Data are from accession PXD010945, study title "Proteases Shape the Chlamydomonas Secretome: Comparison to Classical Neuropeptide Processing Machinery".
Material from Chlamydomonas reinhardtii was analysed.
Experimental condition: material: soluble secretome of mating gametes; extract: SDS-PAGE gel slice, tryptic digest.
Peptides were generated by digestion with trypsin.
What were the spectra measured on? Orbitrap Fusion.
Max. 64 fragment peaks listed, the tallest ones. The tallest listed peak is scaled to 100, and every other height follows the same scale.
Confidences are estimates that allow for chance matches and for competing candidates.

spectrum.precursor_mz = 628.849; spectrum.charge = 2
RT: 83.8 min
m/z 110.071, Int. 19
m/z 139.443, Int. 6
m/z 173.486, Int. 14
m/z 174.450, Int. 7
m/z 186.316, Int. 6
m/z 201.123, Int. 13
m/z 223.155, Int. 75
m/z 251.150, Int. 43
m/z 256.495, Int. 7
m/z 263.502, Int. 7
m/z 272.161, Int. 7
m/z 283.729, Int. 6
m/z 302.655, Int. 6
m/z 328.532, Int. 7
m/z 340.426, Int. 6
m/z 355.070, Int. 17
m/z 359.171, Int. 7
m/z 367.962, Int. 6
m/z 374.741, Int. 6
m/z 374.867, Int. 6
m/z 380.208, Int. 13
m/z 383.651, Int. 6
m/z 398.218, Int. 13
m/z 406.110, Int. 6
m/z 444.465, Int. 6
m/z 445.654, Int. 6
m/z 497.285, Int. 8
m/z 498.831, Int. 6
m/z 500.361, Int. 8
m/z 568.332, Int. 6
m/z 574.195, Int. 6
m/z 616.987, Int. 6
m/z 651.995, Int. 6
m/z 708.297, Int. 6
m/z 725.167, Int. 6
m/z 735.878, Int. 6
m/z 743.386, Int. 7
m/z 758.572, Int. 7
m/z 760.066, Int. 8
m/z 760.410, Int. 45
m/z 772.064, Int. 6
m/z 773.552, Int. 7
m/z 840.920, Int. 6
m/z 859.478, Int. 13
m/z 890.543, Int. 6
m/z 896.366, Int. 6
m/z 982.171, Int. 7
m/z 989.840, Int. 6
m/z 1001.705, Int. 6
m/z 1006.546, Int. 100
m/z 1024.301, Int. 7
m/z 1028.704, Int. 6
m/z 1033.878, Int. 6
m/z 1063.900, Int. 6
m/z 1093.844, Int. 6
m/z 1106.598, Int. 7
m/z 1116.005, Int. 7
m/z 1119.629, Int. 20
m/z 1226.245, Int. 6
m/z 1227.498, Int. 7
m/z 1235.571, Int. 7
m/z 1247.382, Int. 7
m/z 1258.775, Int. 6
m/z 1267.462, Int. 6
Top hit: HIFVPNFVGAR
ID confidence: 0.90
Modifications: none
Theoretical neutral mass: 1255.6826 Da
Cleavages seen: 4 of 10
Neutral mass: 1255.683 Da
What each peak is:
imm H: 110.071
a2: 223.155
b2: 251.150
int. PNF: 359.171
b3-H2O: 380.208
b3: 398.218
b4: 497.285
y7-NH3: 743.386
y7: 760.410
y8: 859.478
y9: 1006.546
y10: 1119.629